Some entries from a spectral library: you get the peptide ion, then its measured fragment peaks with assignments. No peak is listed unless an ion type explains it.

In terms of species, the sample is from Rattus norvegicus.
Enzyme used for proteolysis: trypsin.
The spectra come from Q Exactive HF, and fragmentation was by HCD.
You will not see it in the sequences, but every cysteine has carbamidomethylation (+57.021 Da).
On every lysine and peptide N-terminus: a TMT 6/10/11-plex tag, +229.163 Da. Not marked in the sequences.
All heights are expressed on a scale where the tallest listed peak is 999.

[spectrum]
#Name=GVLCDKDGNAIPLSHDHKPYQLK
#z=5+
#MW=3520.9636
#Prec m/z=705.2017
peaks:
110.0718[175] (Imm-H); 230.1706[401] (intact tag);
376.2761[847] (y1); 489.3599[130] (y2);
571.0003[101] (y10+++); 623.8494[159] (b7++);
641.0406[443] (y12+++); 686.4323[384] (y7++);
709.3807[320] (b9++); 717.7166[141] (b16+++);
743.9435[199] (y8++); 744.8986[999] (b10++);
774.4042[106] (b5); 801.4426[727] (b11++);
812.4745[153] (y9++); 855.9891[157] (y10++);
877.5374[415] (y5); 961.0588[818] (y12++)
Match probability: 99%

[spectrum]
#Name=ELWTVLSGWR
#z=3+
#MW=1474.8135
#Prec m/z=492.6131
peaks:
158.0930[73] (y1-NH3); 159.0917[373] (Imm-W);
173.1293[132] (int. TV-CO); 175.1192[293] (y1);
201.1237[89] (int. TV); 216.1134[38] (int. GW-CO);
230.1708[149] (intact tag); 244.1092[55] (int. GW);
331.1425[35] (int. SGW); 331.2189[61] (a1);
344.1740[97] (y2-NH3); 359.2136[236] (b1);
361.1996[61] (y2); 401.1937[40] (y3-NH3);
418.2206[293] (y3); 444.3035[94] (a2);
472.2977[447] (b2); 488.2298[79] (y4-NH3);
505.2521[999] (y4); 600.3298[70] (y5-H2O);
601.3160[46] (y5-NH3); 618.3369[966] (y5);
630.3760[190] (a3); 658.3785[359] (b3);
717.4076[304] (y6); 731.4298[53] (a4);
741.4152[624] (b4-H2O); 759.4261[595] (b4);
818.4515[117] (y7); 830.5014[36] (a5);
840.4849[97] (b5-H2O); 858.4992[206] (b5)
Match probability: 99%